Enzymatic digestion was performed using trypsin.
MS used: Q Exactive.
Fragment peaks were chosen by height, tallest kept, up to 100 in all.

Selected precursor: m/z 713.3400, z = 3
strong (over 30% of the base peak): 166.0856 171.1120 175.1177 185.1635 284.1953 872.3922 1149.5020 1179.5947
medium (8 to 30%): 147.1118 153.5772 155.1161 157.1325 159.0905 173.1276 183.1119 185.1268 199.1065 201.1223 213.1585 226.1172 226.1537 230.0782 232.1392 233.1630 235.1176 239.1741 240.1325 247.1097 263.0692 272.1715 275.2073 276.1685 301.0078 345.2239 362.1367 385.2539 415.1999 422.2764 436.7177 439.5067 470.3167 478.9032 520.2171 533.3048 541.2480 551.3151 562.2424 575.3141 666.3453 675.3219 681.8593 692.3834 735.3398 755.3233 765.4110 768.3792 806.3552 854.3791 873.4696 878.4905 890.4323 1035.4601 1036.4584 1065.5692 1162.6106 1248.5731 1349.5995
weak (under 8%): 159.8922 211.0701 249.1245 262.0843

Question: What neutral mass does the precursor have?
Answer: Multiplying (m/z − 1.00728) by 3 gives a neutral mass of 2136.998 Da.

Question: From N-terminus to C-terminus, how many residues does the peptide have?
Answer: It has 18 residues.

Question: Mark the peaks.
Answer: y1 +R = 175.1177, y2 +G = 232.1392, y3 +I = 345.2239, y5 +TE = 575.3141, y6 +C(+57.02) = 735.3398, y7 +H = 872.3922, y8 +Y = 1035.4601, y9 +N = 1149.5020, y10 +V = 1248.5731, y11(2+) +T = 675.3219, y12(2+) +C(+57.02) = 755.3233, y14(2+) +PT = 854.3791, b2 +VA = 171.1120, b3 +L = 284.1953, b8 = 890.4323, y8 isotope = 1036.4584

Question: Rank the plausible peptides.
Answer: VALFPTC(+57.02)TVNYHC(+57.02)TEIGR (confidence 99%)
Likely interfering peptide: VM(+15.99)DWLVDEFKK, 2+, precursor 713.35. Ions: y1 = 147.1118, b2 = 247.1097, y2 = 275.2073, b3 = 362.1367, y3 = 422.2764, y4 = 551.3151, y5 = 666.3453, y6 = 765.4110, y7 = 878.4905, y9 = 1179.5947